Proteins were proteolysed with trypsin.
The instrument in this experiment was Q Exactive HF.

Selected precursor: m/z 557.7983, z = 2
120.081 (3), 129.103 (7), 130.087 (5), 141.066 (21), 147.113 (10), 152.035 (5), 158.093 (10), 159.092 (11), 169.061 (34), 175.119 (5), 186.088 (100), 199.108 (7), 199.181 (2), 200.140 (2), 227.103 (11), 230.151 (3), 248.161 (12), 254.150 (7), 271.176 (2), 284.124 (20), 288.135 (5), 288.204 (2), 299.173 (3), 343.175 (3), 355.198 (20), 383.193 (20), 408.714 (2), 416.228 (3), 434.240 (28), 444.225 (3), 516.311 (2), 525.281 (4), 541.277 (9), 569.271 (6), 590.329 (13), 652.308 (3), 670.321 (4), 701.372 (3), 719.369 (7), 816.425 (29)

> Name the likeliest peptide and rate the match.
ANIPEGVWTK
Confidence: 99%

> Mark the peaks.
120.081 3 unknown
129.103 7 y1-H2O
130.087 5 y1-NH3
141.066 21 unknown
147.113 10 y1
152.035 5 unknown
158.093 10 a2
159.092 11 imm(W)
169.061 34 b2-NH3
175.119 5 unknown
186.088 100 b2
199.108 7 internal PE-CO
199.181 2 unknown
200.140 2 unknown
227.103 11 internal PE
230.151 3 y2-H2O
248.161 12 y2
254.150 7 unknown
271.176 2 a3
284.124 20 internal PEG
288.135 5 internal WT
288.204 2 unknown
299.173 3 b3
343.175 3 internal GVW
355.198 20 unknown
383.193 20 internal PEGV
408.714 2 y7++
416.228 3 y3-H2O
434.240 28 y3
444.225 3 internal GVWT
516.311 2 unknown
525.281 4 unknown
541.277 9 unknown
569.271 6 internal PEGVW
590.329 13 y5
652.308 3 unknown
670.321 4 internal PEGVWT
701.372 3 unknown
719.369 7 y6
816.425 29 y7